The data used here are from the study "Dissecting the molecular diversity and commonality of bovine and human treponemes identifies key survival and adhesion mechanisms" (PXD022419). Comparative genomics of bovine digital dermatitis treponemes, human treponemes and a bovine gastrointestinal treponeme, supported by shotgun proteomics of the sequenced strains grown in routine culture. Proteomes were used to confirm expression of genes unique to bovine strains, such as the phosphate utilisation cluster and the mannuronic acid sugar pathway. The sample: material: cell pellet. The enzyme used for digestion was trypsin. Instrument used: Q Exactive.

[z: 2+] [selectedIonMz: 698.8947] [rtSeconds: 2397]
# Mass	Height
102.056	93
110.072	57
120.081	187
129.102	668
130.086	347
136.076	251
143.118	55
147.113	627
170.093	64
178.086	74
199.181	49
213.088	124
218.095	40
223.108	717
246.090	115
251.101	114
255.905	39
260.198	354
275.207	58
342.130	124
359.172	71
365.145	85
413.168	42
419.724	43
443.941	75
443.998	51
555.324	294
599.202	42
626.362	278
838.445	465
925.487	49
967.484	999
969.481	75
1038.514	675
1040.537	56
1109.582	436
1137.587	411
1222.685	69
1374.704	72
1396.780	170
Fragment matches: 102.056: immonium E; 129.102: y1-H2O; 130.086: y1-NH3; 143.118: a2; 147.113: y1; 213.088: internal-PD; 260.198: y2; 342.130: internal-PDE; 413.168: internal-APDE; 419.724: b8²⁺; 555.324: b5; 626.362: b6; 838.445: b8; 967.484: b9; 1038.514: b10; 1137.587: b11; 1396.780: p
Best candidate: AVRLDAPDEAVIK (99%)
Modifications: none
Molecular formula: C61H105N17O20
Error: +1.9 ppm
Cleavages seen: 7 of 12
From protein: CoA-transferase subunit beta (gctB, A0A0B7GUQ3)
Position in protein: 234-246
Observed mass: 1395.775 Da
Residues the ladder does not order: A1-D5, P7-D8